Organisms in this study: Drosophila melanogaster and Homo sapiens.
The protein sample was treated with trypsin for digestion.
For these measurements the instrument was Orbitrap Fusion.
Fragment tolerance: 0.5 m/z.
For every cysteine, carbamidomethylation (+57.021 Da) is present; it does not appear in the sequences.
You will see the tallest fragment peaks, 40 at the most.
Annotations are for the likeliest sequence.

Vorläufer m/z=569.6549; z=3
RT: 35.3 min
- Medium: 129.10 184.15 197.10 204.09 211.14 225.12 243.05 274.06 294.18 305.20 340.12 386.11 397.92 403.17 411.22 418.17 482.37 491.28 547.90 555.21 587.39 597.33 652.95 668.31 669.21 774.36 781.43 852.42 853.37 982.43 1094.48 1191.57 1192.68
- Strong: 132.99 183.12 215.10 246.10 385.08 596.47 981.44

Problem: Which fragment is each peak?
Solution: 596.47 is y11^2, 385.08 is b3-H2O, 981.44 is y9, 215.10 is a2, 982.43 is y9 isotope, 852.42 is y8, 652.95 is y12^2, 555.21 is y5, 668.31 is y6, 305.20 is y3, 386.11 is b3-H2O isotope, 1191.57 is y11, 853.37 is y8 isotope, 225.12 is b2-H2O, 547.90 is y10^2, 403.17 is b3, 1094.48 is y10, 418.17 is y4, 243.05 is b2, 781.43 is y7, 129.10 is y1-H2O, 204.09 is y2, 397.92 is y11^3, 482.37 is y9-H2O^2, 491.28 is y9^2, 587.39 is y11-H2O^2

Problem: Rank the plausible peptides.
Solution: ELCLPIEALLHITGK - almost certain

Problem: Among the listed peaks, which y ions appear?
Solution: y2, y3, y4, y5, y6, y7, y8, y9, y10, y11 and y12.

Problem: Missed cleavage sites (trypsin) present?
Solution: No.